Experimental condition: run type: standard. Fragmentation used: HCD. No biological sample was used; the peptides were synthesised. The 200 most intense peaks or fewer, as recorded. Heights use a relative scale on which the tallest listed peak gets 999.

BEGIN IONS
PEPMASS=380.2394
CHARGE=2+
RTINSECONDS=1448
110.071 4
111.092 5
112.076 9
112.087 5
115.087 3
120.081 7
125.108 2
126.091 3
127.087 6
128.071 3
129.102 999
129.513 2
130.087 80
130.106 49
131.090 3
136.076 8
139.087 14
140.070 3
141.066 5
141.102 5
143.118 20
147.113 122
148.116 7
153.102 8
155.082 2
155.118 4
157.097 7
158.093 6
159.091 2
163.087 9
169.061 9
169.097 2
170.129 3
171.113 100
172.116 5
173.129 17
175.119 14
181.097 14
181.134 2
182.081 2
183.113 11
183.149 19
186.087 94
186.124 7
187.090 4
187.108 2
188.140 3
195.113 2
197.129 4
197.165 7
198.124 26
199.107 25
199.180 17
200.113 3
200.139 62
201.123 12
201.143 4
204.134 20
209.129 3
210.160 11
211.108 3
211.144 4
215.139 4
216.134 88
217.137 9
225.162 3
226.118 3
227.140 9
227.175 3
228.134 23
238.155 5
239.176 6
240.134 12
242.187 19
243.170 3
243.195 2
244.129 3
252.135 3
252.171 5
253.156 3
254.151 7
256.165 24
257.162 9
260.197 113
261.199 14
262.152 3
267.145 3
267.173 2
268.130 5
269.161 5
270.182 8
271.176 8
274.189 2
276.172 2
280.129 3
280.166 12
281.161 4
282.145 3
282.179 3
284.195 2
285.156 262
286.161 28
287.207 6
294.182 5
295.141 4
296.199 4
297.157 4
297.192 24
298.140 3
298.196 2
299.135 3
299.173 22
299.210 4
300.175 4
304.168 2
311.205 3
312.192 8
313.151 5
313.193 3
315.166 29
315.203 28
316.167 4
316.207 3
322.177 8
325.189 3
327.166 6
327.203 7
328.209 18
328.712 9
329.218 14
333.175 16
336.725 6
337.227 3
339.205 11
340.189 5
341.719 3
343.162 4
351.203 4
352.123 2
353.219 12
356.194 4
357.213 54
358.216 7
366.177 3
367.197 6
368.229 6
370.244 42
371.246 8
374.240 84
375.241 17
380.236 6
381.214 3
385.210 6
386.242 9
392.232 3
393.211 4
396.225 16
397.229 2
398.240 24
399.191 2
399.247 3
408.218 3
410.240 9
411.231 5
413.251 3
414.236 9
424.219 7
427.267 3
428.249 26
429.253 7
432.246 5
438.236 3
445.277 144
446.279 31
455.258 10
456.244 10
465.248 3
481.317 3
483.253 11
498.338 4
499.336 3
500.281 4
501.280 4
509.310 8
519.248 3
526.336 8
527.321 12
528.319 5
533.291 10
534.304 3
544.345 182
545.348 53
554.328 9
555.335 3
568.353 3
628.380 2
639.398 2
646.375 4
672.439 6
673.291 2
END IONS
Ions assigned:
| m/z | ion |
|---|---|
| 147.113 | y1+ |
| 260.197 | y2+ |
| 374.240 | y3+ |
| 445.277 | y4+ |
| 544.345 | y5+ |
| 672.439 | y6+ |
| 336.725 | y6++ |
| 216.134 | b2+ |
| 315.203 | b3+ |
| 386.242 | b4+ |
| 500.281 | b5+ |
| 129.102 | y1-H2O+ |
| 130.087 | y1-NH3+ |
| 242.187 | y2-H2O+ |
| 243.170 | y2-NH3+ |
| 357.213 | y3-NH3+ |
| 427.267 | y4-H2O+ |
| 428.249 | y4-NH3+ |
| 527.321 | y5-NH3+ |
| 328.209 | y6-NH3++ |
| 198.124 | b2-H2O+ |
| 199.107 | b2-NH3+ |
| 297.192 | b3-H2O+ |
| 368.229 | b4-H2O+ |
| 483.253 | b5-NH3+ |
| 188.140 | a2+ |
| 287.207 | a3+ |
| 285.156 | int. VAN |
| 299.173 | int. ANL |
| 299.210 | int. KVA |
| 398.240 | int. VANL |
| 413.251 | int. KVAN |
| 130.106 | y1-H2O+ isotope |
| 131.090 | y1-NH3+ isotope |
| 148.116 | y1+ isotope |
| 217.137 | b2+ isotope |
| 261.199 | y2+ isotope |
| 286.161 | int. VAN isotope |
| 298.196 | b3-H2O+ isotope |
| 300.175 | int. ANL isotope |
| 316.207 | b3+ isotope |
| 328.712 | y6-NH3++ isotope |
| 337.227 | y6++ isotope |
| 358.216 | y3-NH3+ isotope |
| 375.241 | y3+ isotope |
| 399.247 | int. VANL isotope |
| 429.253 | y4-NH3+ isotope |
| 446.279 | y4+ isotope |
| 528.319 | y5-NH3+ isotope |
| 545.348 | y5+ isotope |
Leading candidate: SKVANLK
Probability: 99%
Alternative assignments: none
Bonds covered: 6 of 6
Observed mass: 758.464 Da